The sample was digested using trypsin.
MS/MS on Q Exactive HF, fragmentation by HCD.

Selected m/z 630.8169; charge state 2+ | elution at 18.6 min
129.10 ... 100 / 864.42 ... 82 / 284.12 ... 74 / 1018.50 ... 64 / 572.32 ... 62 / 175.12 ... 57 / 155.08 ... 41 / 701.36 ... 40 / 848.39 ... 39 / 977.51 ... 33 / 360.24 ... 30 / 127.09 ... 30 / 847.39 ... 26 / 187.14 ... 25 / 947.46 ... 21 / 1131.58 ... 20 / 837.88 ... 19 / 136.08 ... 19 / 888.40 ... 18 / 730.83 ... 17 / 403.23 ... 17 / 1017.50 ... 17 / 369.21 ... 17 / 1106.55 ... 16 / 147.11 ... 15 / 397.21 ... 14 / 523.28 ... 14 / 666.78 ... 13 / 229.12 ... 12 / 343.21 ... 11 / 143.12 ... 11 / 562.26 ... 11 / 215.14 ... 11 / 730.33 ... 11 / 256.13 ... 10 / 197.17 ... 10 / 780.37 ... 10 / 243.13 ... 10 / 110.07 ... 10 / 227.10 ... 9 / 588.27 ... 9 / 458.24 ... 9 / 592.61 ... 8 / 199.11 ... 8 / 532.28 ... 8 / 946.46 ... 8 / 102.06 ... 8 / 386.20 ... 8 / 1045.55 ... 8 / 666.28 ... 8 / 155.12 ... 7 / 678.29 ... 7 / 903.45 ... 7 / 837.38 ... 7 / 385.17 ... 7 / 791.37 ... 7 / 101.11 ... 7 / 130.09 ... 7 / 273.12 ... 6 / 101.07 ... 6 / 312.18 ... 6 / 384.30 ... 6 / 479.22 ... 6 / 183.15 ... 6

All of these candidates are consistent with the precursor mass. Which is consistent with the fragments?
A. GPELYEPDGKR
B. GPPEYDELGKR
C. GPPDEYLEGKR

A, namely GPELYEPDGKR. The b and y ion matches total 10 for A, 4 for B and 4 for C.

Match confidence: 99%
Annotated peaks: 101.11 Imm-K, 102.06 Imm-E, 127.09 a2, 136.08 Imm-Y, 155.08 b2, 175.12 y1, 199.11 internal-PE-CO, 215.14 internal-EL-CO, 227.10 internal-PE, 243.13 internal-EL, 256.13 a3, 284.12 b3, 343.21 y3-NH3, 360.24 y3, 369.21 a4, 397.21 b4, 458.24 y4-NH3, 572.32 y5, 701.36 y6, 864.42 y7, 977.51 y8, 1106.55 y9